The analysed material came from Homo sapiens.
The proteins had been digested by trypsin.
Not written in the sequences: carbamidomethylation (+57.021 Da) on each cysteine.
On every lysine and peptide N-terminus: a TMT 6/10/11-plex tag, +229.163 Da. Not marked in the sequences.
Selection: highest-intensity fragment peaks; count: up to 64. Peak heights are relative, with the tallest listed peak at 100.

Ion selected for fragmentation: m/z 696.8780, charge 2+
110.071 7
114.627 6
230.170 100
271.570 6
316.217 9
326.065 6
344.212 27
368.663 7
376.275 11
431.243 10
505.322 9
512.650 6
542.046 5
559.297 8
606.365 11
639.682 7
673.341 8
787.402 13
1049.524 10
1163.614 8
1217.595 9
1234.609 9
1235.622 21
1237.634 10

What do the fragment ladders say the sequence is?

Given a precursor m/z of 696.8780 and a charge of 2+, the neutral mass equals 1391.741 Da.

Start at 19.018 (water plus a proton) and follow the y series from the C-terminus:
y1 376.275: +357.257 = K(+229.16)
y2 505.322: +129.047 = E
y3 606.365: +101.043 = T
y 1049.524: +443.159 = a gap of unknown composition
Subtract the last y ion from the whole peptide (MH+): 343.22 = N with the terminal +229.16

b ions, from the N-terminus, starting at a proton (1.007):
b1 344.212: +343.205 = N with the terminal +229.16
b2 431.243: +87.031 = S
b3 559.297: +128.054 = Q
b4 673.341: +114.044 = N
b5 787.402: +114.061 = N
Last b ion to MH+ minus water: 587.34 = a gap of unknown composition

The assignment is NSQNNTEK, and calculation gives its mass as 1391.741 Da.

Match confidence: 99%
Fragment assignments:
230.170: intact tag
344.212: b1
787.402: b5
606.365: y3
376.275: y1
1049.524: y7
431.243: b2
505.322: y2
316.217: a1
673.341: b4
559.297: b3